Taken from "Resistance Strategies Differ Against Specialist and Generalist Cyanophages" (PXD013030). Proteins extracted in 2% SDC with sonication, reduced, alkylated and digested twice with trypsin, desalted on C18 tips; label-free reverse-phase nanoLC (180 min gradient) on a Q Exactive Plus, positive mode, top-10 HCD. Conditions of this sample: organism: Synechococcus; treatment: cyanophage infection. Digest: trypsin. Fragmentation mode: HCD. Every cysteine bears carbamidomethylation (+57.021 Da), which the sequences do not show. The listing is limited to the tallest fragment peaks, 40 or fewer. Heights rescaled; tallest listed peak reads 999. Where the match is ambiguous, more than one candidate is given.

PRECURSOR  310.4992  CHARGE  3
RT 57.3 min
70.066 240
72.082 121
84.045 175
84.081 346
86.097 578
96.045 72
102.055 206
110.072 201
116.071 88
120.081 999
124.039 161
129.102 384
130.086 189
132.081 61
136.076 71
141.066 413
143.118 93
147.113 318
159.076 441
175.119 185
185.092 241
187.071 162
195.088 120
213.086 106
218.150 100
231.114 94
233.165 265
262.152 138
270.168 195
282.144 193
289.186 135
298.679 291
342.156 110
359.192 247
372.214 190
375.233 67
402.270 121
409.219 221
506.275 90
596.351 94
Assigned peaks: 147.113: y1+ +K | 218.150: y2+ +A | 289.186: y3+ +A | 402.270: y4+ +I | 270.168: y5++ +H | 596.351: y6+ +G | 298.679: y6++ | 372.214: y7++ +F | 187.071: b2+ +GE | 129.102: y1-H2O+ | 130.086: y1-NH3+ | 159.076: a2+ | 195.088: GH internal | 342.156: FGH internal | 84.045: imm(E-H2O) | 84.081: imm(K-NH3) | 86.097: imm(L/I) | 102.055: imm(E) | 110.072: imm(H) | 120.081: imm(F)
Proposed peptide: GEFGHIAAK, 0.99
PTMs: none
Precursor error: -1.0 ppm
Matched intensity: 63%
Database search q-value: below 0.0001
Neutral mass: 928.476 Da